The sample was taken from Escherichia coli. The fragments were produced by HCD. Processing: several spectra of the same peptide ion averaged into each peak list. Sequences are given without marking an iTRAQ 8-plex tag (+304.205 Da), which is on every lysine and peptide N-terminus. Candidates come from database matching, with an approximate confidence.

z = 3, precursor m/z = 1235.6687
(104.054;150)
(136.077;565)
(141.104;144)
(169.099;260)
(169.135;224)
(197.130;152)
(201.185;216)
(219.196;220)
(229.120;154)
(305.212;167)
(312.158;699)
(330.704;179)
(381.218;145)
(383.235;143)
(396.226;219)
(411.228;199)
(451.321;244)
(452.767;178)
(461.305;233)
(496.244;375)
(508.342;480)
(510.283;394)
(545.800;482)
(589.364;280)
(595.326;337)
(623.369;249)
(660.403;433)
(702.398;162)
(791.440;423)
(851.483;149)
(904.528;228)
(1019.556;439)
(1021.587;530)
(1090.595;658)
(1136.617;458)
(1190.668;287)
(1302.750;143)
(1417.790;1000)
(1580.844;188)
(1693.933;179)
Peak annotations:
451.321: y1
508.342: y2
623.369: y3
851.483: y5
1021.587: y7
1136.617: y8
461.305: b2
589.364: b3
660.403: b4
791.440: b5
904.528: b6
1019.556: b7
1090.595: b8
1302.750: b10
1417.790: b11
1580.844: b12
1693.933: b13
141.104: internal PA-CO
169.099: internal PA
169.135: internal PV-CO
197.130: internal PV
229.120: internal LD
312.158: internal PVD
381.218: internal PSPV
411.228: internal PVDV
496.244: internal PSPVD
104.054: immonium M
136.077: immonium Y
305.212: tag ion
First choice: GVQAMLDAVIDYLPSPVDVPAIN[+0.9840]GILDDGK [secure, 99%]
Elemental formula: C152[13C]14H270N38[15N]2O52S
Source protein: Elongation factor G (fusA, P0A6M8)
Protein positions: 274-303
Stretches of unproven order: G1-V2, V9-I10, P14-I22, G24-I25, L26-D27